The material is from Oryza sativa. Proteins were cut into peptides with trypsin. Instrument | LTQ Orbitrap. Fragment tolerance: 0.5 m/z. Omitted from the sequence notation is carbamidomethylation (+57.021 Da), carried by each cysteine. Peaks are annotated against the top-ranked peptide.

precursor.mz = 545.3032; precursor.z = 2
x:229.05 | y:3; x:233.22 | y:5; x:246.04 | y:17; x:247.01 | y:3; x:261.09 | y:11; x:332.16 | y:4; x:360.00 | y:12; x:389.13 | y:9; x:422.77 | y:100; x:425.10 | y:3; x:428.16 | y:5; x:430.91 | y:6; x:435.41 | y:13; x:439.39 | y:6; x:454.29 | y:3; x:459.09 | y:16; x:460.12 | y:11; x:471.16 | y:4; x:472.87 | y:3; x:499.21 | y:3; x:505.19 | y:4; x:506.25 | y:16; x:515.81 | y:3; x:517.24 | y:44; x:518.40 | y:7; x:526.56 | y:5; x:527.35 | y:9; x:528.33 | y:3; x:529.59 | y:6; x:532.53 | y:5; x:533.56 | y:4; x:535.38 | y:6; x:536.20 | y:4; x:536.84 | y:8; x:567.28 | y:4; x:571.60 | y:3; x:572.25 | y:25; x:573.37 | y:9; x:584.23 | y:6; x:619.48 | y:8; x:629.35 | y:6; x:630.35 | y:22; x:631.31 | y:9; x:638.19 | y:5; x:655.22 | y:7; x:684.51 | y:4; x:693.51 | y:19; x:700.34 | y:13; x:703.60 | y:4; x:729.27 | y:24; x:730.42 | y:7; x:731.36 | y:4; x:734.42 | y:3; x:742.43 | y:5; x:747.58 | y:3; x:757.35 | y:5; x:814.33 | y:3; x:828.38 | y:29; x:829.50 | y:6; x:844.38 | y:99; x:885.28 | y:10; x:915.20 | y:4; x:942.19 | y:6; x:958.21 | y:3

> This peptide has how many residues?
9 residues long.

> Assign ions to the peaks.
435.41 is y3, 506.25 is y4, 619.48 is y5, 844.38 is y7, 422.77 is y7²⁺, 246.04 is b2, 471.16 is b4, 584.23 is b5, 655.22 is b6, 229.05 is b2-NH3, 567.28 is b5-NH3, 638.19 is b6-NH3

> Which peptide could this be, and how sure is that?
- MNPQIAFIR (confident, 99%)

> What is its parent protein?
Os06g0211300 protein (P0701E03.3-1, A3B9K3), residues 88 to 96.

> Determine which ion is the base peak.
For m/z 422.77, the assignment is y7²⁺: the last 7 residues (PQIAFIR), charge 2+.

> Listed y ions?
y3, y4, y5 and y7.

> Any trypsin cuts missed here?
No site was missed.